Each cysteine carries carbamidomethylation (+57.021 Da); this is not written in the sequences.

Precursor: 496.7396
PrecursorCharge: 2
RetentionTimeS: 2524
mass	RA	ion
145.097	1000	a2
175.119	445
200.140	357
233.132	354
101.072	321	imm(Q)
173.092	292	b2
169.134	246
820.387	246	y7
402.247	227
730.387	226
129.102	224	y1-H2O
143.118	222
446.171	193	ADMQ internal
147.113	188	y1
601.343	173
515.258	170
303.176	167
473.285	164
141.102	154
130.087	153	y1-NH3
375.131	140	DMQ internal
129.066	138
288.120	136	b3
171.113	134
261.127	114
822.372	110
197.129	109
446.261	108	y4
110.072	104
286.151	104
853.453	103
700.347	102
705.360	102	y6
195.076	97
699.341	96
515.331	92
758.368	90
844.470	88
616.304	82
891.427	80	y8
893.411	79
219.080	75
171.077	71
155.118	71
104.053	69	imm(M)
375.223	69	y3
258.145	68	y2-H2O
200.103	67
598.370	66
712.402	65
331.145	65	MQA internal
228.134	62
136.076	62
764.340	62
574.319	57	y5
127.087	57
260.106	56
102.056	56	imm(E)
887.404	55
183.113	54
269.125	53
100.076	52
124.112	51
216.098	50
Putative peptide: TADMQAVEK
How sure: 0.99
Modified residues: none; Calculated mass: 991.4644 Da; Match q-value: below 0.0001; Protein match: Azurin (BB3856, P0A321); Residues: 74-82; Taxon: Bordetella bronchiseptica; Neutral mass: 991.465 Da
Further peaks fit a co-eluting peptide: M(+15.99)LEQAVQR (2+, m/z 495.76): 175.119: y1, 261.127: b2, 303.176: y2, 402.247: y3, 473.285: y4, 601.343: y5, 730.387: y6

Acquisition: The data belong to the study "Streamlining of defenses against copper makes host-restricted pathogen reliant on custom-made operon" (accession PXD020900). Species: Bordetella bronchiseptica. Recorded for this sample: material: cells; medium: Stainer-Scholte medium. Digested with trypsin. These spectra were measured on Q Exactive.